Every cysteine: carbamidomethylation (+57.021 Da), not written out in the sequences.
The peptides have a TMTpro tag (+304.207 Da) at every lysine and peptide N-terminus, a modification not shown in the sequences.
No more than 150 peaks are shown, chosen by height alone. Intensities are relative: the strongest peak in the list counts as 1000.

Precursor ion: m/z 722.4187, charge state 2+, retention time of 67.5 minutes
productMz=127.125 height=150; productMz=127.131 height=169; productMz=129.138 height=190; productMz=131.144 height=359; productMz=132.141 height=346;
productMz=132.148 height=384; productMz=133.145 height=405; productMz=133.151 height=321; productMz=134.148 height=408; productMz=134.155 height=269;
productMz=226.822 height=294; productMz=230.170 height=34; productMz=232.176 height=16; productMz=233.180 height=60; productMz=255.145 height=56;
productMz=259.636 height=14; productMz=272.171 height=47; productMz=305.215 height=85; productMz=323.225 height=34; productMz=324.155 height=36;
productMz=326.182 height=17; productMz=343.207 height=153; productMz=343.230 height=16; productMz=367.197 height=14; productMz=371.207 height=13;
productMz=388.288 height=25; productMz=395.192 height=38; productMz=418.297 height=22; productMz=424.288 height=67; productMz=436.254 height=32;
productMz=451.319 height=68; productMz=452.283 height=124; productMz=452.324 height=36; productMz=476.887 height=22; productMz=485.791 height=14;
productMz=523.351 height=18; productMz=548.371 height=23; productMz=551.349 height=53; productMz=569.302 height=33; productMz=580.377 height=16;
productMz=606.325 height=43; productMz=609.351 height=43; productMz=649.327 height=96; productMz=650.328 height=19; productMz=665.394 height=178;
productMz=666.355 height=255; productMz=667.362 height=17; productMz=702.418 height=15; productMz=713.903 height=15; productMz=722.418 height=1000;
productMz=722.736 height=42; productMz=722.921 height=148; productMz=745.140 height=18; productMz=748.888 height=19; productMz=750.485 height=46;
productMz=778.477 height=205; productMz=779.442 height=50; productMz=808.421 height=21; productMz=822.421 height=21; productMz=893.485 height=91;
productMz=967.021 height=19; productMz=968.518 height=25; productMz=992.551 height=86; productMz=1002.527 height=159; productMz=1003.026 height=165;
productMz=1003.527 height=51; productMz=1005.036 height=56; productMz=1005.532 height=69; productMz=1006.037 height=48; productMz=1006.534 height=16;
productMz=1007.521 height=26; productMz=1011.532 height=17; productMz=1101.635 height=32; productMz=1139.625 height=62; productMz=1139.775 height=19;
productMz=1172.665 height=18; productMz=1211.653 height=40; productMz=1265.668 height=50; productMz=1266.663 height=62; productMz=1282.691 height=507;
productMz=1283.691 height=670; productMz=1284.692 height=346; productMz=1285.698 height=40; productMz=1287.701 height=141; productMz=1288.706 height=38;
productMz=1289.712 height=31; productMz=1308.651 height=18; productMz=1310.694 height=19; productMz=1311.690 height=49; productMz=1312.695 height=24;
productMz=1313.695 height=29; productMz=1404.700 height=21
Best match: FVNLPPEAPR
Chance of being right: 0.99
Chemical formula: C61[13C]7H107N15[15N]2O17
Explained intensity: 61%
Bonds covered: 7 of 9
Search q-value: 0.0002
Residues the ladder does not order: P6-E7, P9-R10
Explained peaks: y2 (272.171) | y3 (343.207) | y5 (569.302) | y6 (666.355) | y7 (779.442) | y8 (893.485) | y9 (992.551) | b1 (452.283) | b2 (551.349) | b3 (665.394) | b4 (778.477) | b7 (1101.635) | b8 (1172.665) | y2-17 (255.145) | y3-17 (326.182) | y6-17 (649.327) | a1 (424.288) | a2 (523.351) | a4 (750.485) | precursor-17^2 (713.903) | precursor^2 (722.418) | internal-PPE (324.155) | internal-PPEA (395.192) | tag ion (305.215) | reporter ion (127.125) | reporter ion (127.131) | reporter ion (129.138) | reporter ion (131.144) | reporter ion (132.141) | reporter ion (132.148) | reporter ion (133.145) | reporter ion (133.151) | reporter ion (134.148) | reporter ion (134.155) | y6-17+i (650.328) | y6+i (667.362) | precursor^2+i (722.921)

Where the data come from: Digestion enzyme: trypsin. The mass spectrometer was Orbitrap Fusion Lumos.